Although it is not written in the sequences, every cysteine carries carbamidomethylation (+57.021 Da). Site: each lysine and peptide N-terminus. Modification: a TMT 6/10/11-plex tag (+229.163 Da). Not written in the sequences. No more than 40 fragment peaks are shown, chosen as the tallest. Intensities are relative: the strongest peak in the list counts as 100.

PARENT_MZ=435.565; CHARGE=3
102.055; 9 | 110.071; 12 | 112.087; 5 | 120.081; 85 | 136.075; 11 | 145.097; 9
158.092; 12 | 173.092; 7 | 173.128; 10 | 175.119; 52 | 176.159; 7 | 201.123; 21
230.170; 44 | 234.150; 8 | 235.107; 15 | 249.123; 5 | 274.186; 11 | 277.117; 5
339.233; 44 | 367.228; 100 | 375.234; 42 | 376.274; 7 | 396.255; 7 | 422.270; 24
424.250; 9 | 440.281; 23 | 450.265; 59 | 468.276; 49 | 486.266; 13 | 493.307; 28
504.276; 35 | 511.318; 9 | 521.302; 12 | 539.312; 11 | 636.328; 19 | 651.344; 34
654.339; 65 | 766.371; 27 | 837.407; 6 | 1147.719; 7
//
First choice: HTADFETVR - 0.99
Modified residues: only the fixed ones | Calculated monoisotopic mass: 1303.6724 Da | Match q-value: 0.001 | Protein's organism: Nematostella vectensis | Peptide ends: one end was not made by the enzyme | Residues whose order the peaks leave open: none
What each peak is: 102.055 [E immonium] | 110.071 [H immonium] | 112.087 [R-NH3 immonium] | 120.081 [F immonium] | 145.097 [internal-TA-CO] | 158.092 [y1-NH3] | 173.092 [internal-TA] | 173.128 [internal-TV-CO] | 175.119 [y1] | 201.123 [internal-TV] | 230.170 [whole tag] | 249.123 [internal-FE-CO] | 274.186 [y2] | 277.117 [internal-FE] | 339.233 [a1] | 367.228 [b1] | 375.234 [y3] | 440.281 [a2] | 450.265 [b2-H2O] | 468.276 [b2] | 486.266 [y4-H2O] | 504.276 [y4] | 511.318 [a3] | 521.302 [b3-H2O] | 539.312 [b3] | 636.328 [b4-H2O] | 651.344 [y5] | 654.339 [b4] | 766.371 [y6] | 837.407 [y7]

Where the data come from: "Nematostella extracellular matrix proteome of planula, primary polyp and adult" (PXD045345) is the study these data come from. Organism of origin: Nematostella vectensis. Sample conditions: material: decellularized mesoglea (extracellular matrix). Digested with trypsin. The instrument was Q Exactive.